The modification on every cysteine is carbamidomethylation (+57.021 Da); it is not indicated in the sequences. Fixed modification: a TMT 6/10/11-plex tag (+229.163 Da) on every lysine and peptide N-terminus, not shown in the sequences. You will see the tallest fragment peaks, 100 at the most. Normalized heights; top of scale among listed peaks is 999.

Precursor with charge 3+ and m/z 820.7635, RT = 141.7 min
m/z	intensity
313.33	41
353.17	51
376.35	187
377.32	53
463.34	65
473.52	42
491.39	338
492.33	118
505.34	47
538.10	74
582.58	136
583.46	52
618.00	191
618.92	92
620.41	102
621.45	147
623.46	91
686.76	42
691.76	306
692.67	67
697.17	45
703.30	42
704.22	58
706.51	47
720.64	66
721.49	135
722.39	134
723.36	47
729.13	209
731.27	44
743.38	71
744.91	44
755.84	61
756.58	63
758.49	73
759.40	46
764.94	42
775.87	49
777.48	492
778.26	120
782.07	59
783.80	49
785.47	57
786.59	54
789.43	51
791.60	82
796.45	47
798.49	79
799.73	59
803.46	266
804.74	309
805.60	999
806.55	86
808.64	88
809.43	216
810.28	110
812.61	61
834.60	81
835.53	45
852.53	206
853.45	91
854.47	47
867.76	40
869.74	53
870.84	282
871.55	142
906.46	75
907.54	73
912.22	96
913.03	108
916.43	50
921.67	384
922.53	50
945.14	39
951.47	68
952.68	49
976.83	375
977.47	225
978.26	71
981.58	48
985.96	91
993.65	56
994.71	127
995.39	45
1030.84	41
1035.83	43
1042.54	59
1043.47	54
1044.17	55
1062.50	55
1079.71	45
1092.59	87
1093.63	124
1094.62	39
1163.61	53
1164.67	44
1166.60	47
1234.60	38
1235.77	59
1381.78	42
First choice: VAEDYVSVAAFQVMTEDK, probability 0.90
Modified residues: only the fixed ones | Chemical formula: C104[13C]8H176N22[15N]2O35S | Theoretical neutral mass: 2459.2660 Da | Error: +1.1 ppm | Backbone bonds with an ion: 12 of 17 | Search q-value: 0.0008 | Observed mass: 2459.269 Da
Marked peaks: y1 at 376.35, y2 at 491.39, y3 at 620.41, y4 at 721.49, y5 at 852.53, y6 at 951.47, y7 at 1079.71, y12++ at 777.48, b6 at 906.46, b7 at 993.65, b8 at 1092.59, b9 at 1163.61, b9++ at 582.58, b10 at 1234.60, b10++ at 618.00, b11 at 1381.78, b11++ at 691.76, b13++ at 804.74, b14++ at 870.84, b16++ at 985.96, y5-H2O at 834.60, b5-H2O at 789.43, b15-H2O++ at 912.22, b16-H2O++ at 976.83, y1 iso1 at 377.32, y2 iso1 at 492.33, y5 iso1 at 853.45, b9 iso1 at 1164.67

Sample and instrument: organism=Homo sapiens. Digestion protease: trypsin. Run on Orbitrap Fusion Lumos, fragmented with CID. Fragment tolerance: 0.5 m/z.